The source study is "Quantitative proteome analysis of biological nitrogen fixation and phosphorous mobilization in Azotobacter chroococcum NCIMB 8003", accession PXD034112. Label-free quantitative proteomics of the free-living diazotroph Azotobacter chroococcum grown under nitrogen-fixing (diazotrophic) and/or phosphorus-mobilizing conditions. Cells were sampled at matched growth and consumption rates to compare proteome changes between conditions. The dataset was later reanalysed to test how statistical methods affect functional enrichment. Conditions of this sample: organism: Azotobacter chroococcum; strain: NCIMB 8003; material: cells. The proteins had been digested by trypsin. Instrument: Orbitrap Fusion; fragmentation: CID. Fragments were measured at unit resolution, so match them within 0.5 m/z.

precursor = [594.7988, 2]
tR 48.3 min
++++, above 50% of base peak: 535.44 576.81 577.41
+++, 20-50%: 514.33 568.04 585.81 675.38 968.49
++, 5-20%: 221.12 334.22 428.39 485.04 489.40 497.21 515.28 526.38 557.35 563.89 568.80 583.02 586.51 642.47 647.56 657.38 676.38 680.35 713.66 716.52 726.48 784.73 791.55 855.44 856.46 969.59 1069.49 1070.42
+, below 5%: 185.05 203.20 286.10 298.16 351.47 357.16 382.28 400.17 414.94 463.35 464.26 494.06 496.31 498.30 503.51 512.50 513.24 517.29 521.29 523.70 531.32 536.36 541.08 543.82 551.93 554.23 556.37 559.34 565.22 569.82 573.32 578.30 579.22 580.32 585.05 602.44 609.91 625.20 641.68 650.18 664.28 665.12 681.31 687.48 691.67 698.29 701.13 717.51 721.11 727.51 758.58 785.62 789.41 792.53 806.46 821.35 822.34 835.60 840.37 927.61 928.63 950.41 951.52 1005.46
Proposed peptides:
1. ALTNNPDELTT 99%
Bond coverage: 6 of 10
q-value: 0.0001
Measured neutral mass: 1187.583 Da
Order not shown by the fragments: A1-N4, P6-D7
Annotation:
  514.33 b5
  675.38 y6
  585.81 p-H2O^2
  968.49 b9
  1069.49 b10
  855.44 b8
  969.59 b9 13C
  676.38 y6 13C
  221.12 y2
  497.21 b5-NH3
  856.46 b8 13C
  515.28 b5 13C
  334.22 y3
  1070.42 b10 13C
  657.38 y6-H2O
  951.52 b9-NH3
  496.31 b5-H2O
  789.41 y7
  400.17 b4
  463.35 y4
  498.30 b5-NH3 13C
  382.28 b4-H2O